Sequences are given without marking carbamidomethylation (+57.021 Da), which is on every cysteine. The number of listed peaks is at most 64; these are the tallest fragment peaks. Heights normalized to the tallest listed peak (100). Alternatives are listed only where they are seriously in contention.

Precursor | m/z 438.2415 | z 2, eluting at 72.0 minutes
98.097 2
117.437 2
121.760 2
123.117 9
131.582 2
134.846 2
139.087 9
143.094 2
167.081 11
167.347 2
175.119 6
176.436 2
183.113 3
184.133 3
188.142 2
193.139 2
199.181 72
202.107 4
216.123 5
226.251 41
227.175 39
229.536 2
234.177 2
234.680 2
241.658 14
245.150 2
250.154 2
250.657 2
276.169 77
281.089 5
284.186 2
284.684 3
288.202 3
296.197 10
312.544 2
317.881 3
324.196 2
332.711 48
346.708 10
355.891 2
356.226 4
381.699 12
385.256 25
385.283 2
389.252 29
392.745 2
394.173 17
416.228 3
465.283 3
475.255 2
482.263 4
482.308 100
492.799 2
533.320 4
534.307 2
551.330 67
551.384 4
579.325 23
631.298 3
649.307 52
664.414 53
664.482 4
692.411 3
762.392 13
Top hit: ILS[Phospho]PPLR
Match confidence: 65%
Runners-up: LIS[Phospho]PPLR, probability 30%; LLS[Phospho]PPLR, probability 5%
I/L variants: identical fragment masses.
Observed mass: 874.468 Da
Labelled peaks (top candidate): {"175.119": "y(1)", "199.181": "a(2)", "227.175": "b(2)", "241.658": "y(4)^2", "276.169": "y(5)-H3PO4^2", "281.089": "internal LS[Phospho]", "288.202": "y(2)", "296.197": "b(3)-H3PO4", "332.711": "y(6)-H3PO4^2", "381.699": "y(6)^2", "385.256": "y(3)", "389.252": "prec-H3PO4^2", "394.173": "b(3)", "465.283": "y(4)-NH3", "482.308": "y(4)", "551.330": "y(5)-H3PO4", "631.298": "y(5)-H2O", "649.307": "y(5)", "664.414": "y(6)-H3PO4", "762.392": "y(6)"}

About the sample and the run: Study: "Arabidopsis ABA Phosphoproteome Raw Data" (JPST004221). Species: Arabidopsis thaliana. Experimental condition: strain: Col-0; genotype: wild type; material: root; treatment: abscisic acid (ABA); dose: 50 µM; time: 0 min; extract: phosphopeptide enrichment (HAMMOC). Digestion enzyme: trypsin. Tandem mass spectra were obtained on Q Exactive by means of HCD fragmentation.